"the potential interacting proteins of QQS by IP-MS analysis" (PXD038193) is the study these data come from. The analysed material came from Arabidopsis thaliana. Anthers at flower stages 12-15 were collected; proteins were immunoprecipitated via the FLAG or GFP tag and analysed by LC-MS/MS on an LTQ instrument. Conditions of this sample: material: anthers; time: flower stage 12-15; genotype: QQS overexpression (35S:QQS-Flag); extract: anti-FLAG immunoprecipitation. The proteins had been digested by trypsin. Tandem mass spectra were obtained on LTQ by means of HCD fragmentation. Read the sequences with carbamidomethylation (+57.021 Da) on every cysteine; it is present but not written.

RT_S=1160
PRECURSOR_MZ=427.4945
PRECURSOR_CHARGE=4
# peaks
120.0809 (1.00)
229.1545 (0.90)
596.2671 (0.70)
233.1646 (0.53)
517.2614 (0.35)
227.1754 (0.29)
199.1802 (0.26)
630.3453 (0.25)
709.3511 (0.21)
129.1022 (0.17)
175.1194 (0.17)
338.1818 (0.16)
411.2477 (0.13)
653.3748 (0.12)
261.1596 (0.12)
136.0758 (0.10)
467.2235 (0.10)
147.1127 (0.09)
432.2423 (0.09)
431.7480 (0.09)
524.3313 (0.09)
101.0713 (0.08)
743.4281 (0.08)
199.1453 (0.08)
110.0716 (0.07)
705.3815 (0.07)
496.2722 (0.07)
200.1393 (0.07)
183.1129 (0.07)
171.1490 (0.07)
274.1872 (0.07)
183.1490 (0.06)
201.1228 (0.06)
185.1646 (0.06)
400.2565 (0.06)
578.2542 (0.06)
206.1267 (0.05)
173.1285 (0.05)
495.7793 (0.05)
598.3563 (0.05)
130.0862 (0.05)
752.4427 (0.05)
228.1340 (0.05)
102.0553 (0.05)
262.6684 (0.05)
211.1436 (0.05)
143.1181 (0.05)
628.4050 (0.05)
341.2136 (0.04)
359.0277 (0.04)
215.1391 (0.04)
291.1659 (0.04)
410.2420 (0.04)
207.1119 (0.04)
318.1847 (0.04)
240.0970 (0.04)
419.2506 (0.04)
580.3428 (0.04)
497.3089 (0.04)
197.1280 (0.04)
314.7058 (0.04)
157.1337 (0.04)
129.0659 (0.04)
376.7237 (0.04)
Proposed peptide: KPLTGTTQQVEIHVR (99%)
Modified residues: none
Monoisotopic mass: 1705.9475 Da
Precursor mass error: +0.8 ppm
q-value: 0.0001
Observed mass: 1705.949 Da
Residues the ladder does not order: K1-G5, T7-Q9
Annotation:
immonium Q	101.0713
immonium E	102.0553
immonium H	110.0716
y1	175.1194
y3++	206.1267
y4++	262.6684
y2	274.1872
b6-NH3++	291.1659
y5-H2O++	318.1847
y6++	376.7237
y3	411.2477
y7-H2O++	431.7480
y7-NH3++	432.2423
y8-H2O++	495.7793
y8-NH3++	496.2722
b5	497.3089
y4	524.3313
b6-H2O	580.3428
b6	598.3563
y5	653.3748
y6	752.4427